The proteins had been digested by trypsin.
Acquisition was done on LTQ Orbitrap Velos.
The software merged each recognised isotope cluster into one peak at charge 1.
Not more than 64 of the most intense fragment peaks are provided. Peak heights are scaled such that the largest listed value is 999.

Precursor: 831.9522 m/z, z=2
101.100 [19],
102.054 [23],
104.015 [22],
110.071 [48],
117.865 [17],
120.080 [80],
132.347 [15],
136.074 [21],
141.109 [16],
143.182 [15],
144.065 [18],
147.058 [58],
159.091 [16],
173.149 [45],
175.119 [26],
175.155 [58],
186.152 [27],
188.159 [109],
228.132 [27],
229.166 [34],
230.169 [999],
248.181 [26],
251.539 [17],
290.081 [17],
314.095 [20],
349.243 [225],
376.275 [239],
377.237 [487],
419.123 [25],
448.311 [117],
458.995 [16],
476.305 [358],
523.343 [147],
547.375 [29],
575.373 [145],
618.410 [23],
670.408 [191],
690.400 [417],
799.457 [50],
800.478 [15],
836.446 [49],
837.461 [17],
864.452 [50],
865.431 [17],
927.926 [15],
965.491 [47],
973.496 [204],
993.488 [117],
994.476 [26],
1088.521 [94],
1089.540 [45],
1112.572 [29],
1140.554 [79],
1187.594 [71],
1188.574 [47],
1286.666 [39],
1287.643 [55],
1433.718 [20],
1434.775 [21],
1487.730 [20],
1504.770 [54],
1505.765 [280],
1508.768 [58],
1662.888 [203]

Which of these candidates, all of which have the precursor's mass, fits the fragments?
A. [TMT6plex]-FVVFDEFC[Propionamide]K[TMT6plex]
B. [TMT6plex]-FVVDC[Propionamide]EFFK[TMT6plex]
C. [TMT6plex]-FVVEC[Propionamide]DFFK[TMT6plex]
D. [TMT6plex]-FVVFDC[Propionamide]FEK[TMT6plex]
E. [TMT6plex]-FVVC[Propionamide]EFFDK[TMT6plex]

Result: B, [TMT6plex]-FVVDC[Propionamide]EFFK[TMT6plex].

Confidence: confident, 99%
Labelled peaks: 230.169 = whole tag; 377.237 = b1; 690.400 = b4; 476.305 = b2; 376.275 = y1; 349.243 = a1; 973.496 = y5; 1662.888 = prec; 670.408 = y3; 523.343 = y2; 575.373 = b3; 993.488 = b6; 448.311 = a2; 1088.521 = y6; 120.080 = Imm-F; 1140.554 = b7; 1187.594 = y7; 799.457 = y4; 864.452 = b5; 836.446 = a5; 965.491 = a6; 1286.666 = y8; 547.375 = a3; 419.123 = internal DC[Propionamide]E; 102.054 = Imm-E; 290.081 = internal DC[Propionamide]